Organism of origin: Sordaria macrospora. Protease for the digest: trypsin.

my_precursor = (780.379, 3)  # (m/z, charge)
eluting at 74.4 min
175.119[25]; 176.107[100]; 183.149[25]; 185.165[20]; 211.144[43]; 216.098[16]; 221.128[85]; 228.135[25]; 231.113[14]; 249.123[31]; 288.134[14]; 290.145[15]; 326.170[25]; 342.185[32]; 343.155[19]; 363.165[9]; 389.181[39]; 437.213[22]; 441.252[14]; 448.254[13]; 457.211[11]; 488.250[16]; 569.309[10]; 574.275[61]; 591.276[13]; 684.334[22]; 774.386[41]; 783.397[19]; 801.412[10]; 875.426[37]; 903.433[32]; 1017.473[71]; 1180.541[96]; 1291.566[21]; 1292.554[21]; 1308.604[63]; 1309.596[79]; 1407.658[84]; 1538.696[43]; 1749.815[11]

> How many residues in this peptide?
It has 20 residues.

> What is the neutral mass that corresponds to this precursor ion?
Neutral mass = 3 × (m/z − 1.00728) = 2338.115 Da.

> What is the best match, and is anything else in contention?
FTGGLDPLMVQYNESIHFDR, probability 0.99

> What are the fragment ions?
{"y1": 175.119, "internal PL-CO": 183.149, "internal PL": 211.144, "internal TGG": 216.098, "a2": 221.128, "internal VQ": 228.135, "b2-H2O": 231.113, "b2": 249.123, "b3-H2O": 288.134, "y2": 290.145, "internal LDP": 326.170, "internal PLM": 342.185, "b4": 363.165, "y3": 437.213, "internal PLMV": 441.252, "internal DPLM": 457.211, "internal PLMVQ": 569.309, "y4": 574.275, "b6": 591.276, "y6": 774.386, "b8-H2O": 783.397, "b8": 801.412, "y7": 903.433, "y8": 1017.473, "y9": 1180.541, "y10-NH3": 1291.566, "y10": 1308.604, "y10 isotope": 1309.596, "y11": 1407.658, "y12": 1538.696}

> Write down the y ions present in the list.
y1, y2, y3, y4, y6, y7, y8, y9, y10, y11 and y12.

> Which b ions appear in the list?
b2, b4, b6 and b8.